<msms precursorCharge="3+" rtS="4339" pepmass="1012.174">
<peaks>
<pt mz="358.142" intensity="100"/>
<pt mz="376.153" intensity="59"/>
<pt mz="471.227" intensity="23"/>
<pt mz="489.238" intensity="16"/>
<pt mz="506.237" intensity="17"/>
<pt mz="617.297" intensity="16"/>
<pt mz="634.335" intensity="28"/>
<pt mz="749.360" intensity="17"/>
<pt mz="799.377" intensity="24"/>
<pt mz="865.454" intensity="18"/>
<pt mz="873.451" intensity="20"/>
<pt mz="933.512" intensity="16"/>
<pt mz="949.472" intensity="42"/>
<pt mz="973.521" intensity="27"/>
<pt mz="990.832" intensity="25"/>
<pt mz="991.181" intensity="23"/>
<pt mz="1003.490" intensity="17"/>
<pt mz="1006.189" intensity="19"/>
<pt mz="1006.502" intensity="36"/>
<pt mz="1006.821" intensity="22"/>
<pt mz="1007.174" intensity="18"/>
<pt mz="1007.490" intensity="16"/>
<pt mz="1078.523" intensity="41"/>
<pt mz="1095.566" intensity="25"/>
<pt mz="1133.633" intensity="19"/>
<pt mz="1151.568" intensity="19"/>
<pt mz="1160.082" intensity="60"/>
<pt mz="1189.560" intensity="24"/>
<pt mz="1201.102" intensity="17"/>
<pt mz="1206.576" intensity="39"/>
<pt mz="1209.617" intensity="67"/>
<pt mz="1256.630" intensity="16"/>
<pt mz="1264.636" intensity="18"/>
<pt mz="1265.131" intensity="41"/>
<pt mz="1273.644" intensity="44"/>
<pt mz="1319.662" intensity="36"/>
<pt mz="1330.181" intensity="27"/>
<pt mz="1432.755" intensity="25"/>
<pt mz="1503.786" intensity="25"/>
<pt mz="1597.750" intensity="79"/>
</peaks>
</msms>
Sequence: EVM(ox)IQVEEDSKNIALLQESLDKAC(cam)QK (near certain, 99%)
Modifications: oxidation on M3 and carbamidomethylation on C24; Chemical formula: C127H216N34O47S2; Theoretical neutral mass: 3033.4999 Da; Cleavages seen: 15 of 25; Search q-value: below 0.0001; Source protein: Paramyosin (100114679, A0A7M7H8N9); Location: 778-803; Species: Nasonia vitripennis
Assignments: b3-H2O (358.14), b3 (376.15), b4-H2O (471.23), b4 (489.24), y4 (506.24), b5 (617.30), y5 (634.34), y6 (749.36), y8 (949.47), y17^2+ (973.52), p-NH3^3+ (1006.50), y9 (1078.52), y19^2+ (1095.57), y20-NH3^2+ (1151.57), y20^2+ (1160.08), y10-NH3 (1189.56), b21^2+ (1201.10), y10 (1206.58), y21^2+ (1209.62), b22-NH3^2+ (1256.63), y22-H2O^2+ (1264.64), b22^2+ (1265.13), y22^2+ (1273.64), y11 (1319.66), y23^2+ (1330.18), y12 (1432.76), y13 (1503.79)

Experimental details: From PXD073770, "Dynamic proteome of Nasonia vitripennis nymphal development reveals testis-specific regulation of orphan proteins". The sample was obtained from Nasonia vitripennis. Digestion: trypsin. Instrument of acquisition: Q Exactive HF.